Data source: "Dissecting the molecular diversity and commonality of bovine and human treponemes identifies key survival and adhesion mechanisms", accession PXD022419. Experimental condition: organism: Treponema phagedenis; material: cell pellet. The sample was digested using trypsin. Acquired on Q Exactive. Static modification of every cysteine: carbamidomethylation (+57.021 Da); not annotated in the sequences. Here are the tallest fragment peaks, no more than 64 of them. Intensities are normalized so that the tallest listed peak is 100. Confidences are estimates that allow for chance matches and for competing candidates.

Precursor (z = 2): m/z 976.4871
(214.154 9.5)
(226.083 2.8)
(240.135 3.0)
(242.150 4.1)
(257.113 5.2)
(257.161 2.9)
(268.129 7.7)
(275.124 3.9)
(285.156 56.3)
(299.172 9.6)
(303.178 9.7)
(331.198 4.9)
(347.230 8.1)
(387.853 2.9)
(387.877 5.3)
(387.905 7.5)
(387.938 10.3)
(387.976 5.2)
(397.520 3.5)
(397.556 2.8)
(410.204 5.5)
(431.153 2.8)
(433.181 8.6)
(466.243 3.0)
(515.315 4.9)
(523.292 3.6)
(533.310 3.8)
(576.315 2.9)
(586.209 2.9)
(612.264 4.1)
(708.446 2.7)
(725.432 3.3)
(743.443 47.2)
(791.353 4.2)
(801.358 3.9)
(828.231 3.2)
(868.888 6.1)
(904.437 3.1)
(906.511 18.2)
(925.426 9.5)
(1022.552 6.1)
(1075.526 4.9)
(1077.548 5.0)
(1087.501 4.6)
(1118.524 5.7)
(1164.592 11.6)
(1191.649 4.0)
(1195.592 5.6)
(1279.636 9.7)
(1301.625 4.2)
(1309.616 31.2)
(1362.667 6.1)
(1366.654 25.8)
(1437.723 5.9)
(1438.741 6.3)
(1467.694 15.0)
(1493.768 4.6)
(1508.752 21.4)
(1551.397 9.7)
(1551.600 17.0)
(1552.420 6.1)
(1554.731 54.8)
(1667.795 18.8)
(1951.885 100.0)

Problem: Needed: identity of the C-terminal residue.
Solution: Lysine, symbol K.

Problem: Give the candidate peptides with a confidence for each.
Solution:
  NGILSTSDEEYPLWSIK	99%

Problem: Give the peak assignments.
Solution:
- 257.161: a3
- 268.129: b3-NH3
- 285.156: b3
- 347.230: y3
- 533.310: y4
- 725.432: y6-H2O
- 743.443: y6
- 906.511: y7
- 1164.592: y9
- 1279.636: y10
- 1366.654: y11
- 1467.694: y12
- 1554.731: y13
- 1667.795: y14

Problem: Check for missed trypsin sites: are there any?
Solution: Zero missed sites.

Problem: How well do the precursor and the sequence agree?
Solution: That is an error of +1.1 ppm, since the calculated m/z is 976.4860.

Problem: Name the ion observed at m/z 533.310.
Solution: What appears at m/z 533.310 is y4, namely the last 4 residues (WSIK), charge 1+.